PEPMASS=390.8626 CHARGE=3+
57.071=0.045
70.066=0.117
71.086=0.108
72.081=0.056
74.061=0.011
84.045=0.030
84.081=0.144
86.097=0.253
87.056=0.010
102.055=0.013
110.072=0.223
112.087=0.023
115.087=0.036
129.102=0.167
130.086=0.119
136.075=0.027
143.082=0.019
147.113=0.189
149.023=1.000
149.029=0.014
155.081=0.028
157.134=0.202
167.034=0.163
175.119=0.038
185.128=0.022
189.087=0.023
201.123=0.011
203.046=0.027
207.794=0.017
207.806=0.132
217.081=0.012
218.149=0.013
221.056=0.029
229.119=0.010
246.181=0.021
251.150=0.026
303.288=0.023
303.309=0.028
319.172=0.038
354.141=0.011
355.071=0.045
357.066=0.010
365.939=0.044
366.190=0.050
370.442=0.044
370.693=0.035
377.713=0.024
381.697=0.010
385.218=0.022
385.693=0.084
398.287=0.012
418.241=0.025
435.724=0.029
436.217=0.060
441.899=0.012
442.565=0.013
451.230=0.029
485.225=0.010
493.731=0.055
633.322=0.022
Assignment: ALDTHDQGSVK (almost certain)
Mods: none
Molecular formula: C48H79N15O19
Monoisotopic mass: 1169.5677 Da
Precursor mass error: -1.4 ppm
Explained intensity: 41%
Cleavages seen: 6 of 10
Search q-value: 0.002
Marked peaks:
147.11: y1+
74.06: y1++
246.18: y2+
633.32: y6+
385.69: y7++
436.22: y8++
493.73: y9++
185.13: b2+
129.10: y1-H2O+
130.09: y1-NH3+
157.13: a2+
354.14: int. DTH
72.08: V immonium
84.05: Q-NH3 immonium
84.08: K-NH3 immonium
86.10: L/I immonium
110.07: H immonium

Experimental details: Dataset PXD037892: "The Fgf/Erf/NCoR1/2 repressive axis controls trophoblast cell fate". The sample is from Mus musculus. The study asks how Fgf/Erk signalling inhibition in mouse trophoblast stem cells turns the repressor Erf into a partner of the NCoR1/2 co-repressor complex to drive differentiation. Flag-tagged Erf or Tbl1x was pulled down from nuclear extracts of PD0325901-treated cells and interactors were identified by mass spectrometry. These two runs are Tbl1x-3xFlag pull-downs after PD treatment. Conditions of this sample: strain: TSGFP trophoblast stem cell line; material: trophoblast stem cells; genotype: Tbl1x-3xFlag overexpression; treatment: PD0325901; dose: 3 µM; extract: anti-FLAG co-immunoprecipitation of nuclear extract, on-bead digest; method: Q Exactive HF. Cleavage enzyme: trypsin. Tandem mass spectra were obtained by HCD.